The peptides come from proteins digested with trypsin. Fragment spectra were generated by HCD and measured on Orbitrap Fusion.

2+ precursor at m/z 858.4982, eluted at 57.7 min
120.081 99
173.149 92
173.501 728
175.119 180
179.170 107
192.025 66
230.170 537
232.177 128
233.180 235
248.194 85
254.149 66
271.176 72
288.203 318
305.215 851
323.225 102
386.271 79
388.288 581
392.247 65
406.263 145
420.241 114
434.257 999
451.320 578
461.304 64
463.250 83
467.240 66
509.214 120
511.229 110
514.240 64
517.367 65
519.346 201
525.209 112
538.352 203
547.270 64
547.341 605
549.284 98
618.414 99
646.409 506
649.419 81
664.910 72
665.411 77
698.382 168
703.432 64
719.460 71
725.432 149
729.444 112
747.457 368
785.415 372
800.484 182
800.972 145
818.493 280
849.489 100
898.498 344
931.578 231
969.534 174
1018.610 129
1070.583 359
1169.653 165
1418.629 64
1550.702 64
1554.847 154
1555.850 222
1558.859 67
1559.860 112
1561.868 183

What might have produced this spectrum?
(+304.21)-EIVTALSC(+57.02)SK(+304.21)
Confidence in the match: 99%
Competing matches: -

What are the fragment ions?
whole tag 305.22 | a1 406.26 | b1 434.26 | y1 451.32 | a2 519.35 | y2 538.35 | b2 547.34 | a3 618.41 | b3 646.41 | y3 698.38 | a4 719.46 | b4-H2O 729.44 | b4 747.46 | y4 785.42 | b5-H2O 800.48 | b5 818.49 | parent-H2O++ 849.49 | y5 898.50 | b6 931.58 | y6 969.53 | b7 1018.61 | y7 1070.58 | y8 1169.65

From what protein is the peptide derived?
NAD(+) hydrolase SARM1 (Sarm1, D3ZUM2), residues 642 to 651.

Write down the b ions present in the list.
b1, b2, b3, b4, b5, b6 and b7.

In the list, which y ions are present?
y1, y2, y3, y4, y5, y6, y7 and y8.